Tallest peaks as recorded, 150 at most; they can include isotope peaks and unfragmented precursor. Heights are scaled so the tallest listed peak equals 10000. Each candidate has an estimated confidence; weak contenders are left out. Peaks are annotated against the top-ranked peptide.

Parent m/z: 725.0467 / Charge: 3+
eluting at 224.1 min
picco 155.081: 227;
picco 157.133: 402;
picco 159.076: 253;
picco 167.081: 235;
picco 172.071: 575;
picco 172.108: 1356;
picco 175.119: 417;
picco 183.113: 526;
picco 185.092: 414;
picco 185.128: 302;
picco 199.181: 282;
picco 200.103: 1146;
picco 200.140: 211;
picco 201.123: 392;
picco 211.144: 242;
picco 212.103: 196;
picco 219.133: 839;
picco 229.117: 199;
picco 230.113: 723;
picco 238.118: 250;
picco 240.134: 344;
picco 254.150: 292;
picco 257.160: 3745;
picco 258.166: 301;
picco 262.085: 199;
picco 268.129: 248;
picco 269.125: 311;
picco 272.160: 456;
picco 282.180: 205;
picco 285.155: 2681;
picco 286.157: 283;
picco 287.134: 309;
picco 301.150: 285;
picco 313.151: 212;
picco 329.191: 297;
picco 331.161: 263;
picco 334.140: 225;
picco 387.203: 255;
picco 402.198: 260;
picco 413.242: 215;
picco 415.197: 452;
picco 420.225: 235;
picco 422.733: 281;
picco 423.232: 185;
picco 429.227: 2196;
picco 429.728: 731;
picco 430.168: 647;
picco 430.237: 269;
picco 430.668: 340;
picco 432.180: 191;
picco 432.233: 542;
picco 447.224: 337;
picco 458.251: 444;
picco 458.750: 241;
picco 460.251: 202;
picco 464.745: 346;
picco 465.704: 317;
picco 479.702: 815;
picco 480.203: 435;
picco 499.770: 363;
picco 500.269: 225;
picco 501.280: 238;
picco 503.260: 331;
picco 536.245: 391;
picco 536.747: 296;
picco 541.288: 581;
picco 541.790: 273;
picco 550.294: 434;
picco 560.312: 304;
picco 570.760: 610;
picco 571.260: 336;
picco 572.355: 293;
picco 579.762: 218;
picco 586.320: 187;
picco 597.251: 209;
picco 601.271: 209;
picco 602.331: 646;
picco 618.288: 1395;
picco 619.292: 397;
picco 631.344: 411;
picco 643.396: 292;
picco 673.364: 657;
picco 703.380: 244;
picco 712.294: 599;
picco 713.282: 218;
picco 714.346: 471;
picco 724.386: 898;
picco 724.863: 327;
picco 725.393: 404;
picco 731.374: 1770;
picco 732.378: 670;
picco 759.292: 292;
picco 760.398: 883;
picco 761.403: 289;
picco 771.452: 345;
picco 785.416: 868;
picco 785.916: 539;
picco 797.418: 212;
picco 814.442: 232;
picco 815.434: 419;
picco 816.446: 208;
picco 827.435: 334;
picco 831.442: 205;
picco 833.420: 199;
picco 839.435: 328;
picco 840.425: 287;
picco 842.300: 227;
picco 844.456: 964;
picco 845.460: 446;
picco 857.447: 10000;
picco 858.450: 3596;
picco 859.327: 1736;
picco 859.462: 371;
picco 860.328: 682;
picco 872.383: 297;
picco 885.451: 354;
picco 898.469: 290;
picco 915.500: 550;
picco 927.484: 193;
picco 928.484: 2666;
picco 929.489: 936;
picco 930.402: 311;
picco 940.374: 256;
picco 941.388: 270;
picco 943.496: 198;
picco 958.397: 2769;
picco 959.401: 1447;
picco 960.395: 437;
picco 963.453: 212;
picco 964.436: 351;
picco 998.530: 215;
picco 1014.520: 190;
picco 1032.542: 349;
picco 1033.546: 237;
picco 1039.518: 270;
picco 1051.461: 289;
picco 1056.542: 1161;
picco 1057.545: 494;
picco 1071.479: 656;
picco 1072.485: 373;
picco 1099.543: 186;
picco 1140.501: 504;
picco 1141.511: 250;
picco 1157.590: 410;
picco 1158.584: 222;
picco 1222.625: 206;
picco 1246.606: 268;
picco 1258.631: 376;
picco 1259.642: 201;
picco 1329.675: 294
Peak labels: 175.12 y1 | 329.19 y3 | 430.24 y4 | 501.28 y5 | 602.33 y6 | 673.36 y7 | 760.40 y8 | 857.45 y9 | 429.23 y9++ | 928.48 y10 | 464.75 y10++ | 1056.54 y11 | 1157.59 y12 | 1258.63 y13 | 1329.68 y14 | 172.07 b1 | 285.16 b2 | 503.26 b4 | 618.29 b5 | 731.37 b6 | 844.46 b7 | 915.50 b8 | 839.44 y9-H2O | 840.43 y9-NH3 | 420.23 y9-H2O++ | 1039.52 y11-NH3 | 268.13 b2-NH3 | 415.20 b3-NH3 | 714.35 b6-NH3 | 827.44 b7-NH3 | 898.47 b8-NH3 | 998.53 b9-H2O | 257.16 a2 | 703.38 a6 | 155.08 internal-GP | 157.13 internal-LA-CO | 159.08 internal-SA | 167.08 internal-PS-H2O | 172.11 internal-QA-CO | 185.09 internal-PS | 185.13 internal-LA | 200.10 internal-QA | 201.12 internal-DL-CO | 212.10 internal-TQ-H2O | 229.12 internal-DL | 230.11 internal-TQ | 301.15 internal-TQA | 313.15 internal-TTQ-H2O | 331.16 internal-TTQ | 334.14 internal-FAD | 402.20 internal-ATTQ | 413.24 internal-ADLL | 447.22 internal-LFAD | 258.17 a2 iso1 | 286.16 b2 iso1 | 429.73 y9++ iso1 | 619.29 b5 iso1 | 732.38 b6 iso1 | 761.40 y8 iso1 | 845.46 b7 iso1 | 858.45 y9 iso1 | 929.49 y10 iso1 | 1057.55 y11 iso1 | 1158.58 y12 iso1 | 1259.64 y13 iso1
Likeliest peptide: (+57.02)-NLFADLLATTQAPSATATGPR
Probability correct: 0.75
Alternative assignments: something unlisted (prob. 0.25)

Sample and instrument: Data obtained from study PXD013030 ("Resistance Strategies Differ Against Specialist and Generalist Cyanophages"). Enzymatic digestion was performed using trypsin. Note that the data were acquired on Q Exactive with HCD fragmentation.